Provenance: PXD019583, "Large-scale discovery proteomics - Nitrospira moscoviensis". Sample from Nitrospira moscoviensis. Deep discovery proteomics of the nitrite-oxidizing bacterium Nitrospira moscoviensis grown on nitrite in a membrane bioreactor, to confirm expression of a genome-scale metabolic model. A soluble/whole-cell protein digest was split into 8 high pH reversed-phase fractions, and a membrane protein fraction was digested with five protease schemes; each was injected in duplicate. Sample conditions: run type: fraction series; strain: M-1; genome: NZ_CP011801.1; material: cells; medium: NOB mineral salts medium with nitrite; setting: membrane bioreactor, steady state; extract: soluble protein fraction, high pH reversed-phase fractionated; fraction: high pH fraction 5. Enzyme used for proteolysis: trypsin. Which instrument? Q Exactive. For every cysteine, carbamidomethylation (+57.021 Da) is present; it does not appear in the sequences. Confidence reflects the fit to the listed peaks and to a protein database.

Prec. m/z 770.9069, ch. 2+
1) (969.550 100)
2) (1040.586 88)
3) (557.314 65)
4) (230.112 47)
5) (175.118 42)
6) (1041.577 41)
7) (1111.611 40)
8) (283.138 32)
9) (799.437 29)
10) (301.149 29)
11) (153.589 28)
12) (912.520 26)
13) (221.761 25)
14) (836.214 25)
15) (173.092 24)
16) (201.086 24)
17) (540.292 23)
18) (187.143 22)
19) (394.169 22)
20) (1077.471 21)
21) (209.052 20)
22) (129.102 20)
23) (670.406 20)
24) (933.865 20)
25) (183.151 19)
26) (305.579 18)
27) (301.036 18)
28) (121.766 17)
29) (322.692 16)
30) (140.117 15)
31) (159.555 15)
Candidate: EATQAAGIELPVWR - confident, 99%
Modifications: none
Precursor mass error: -3.4 ppm
Share of listed intensity explained: 62%
Protein match: Putative Phosphoglycolate phosphatase (NITMOv2_2001, A0A0K2GBU9)
Location: 35-48
Taxon: Nitrospira moscoviensis
Neutral mass: 1539.799 Da
Residues whose order the peaks leave open: E1-A2, T3-Q4, P11-W13
Explained peaks: a2 173.092, y1 175.118, b2 201.086, internal-TQ 230.112, internal-ATQ-H2O 283.138, internal-ATQ 301.149, y4-NH3 540.292, y4 557.314, y5 670.406, y6 799.437, y7 912.520, y8 969.550, y9 1040.586, y10 1111.611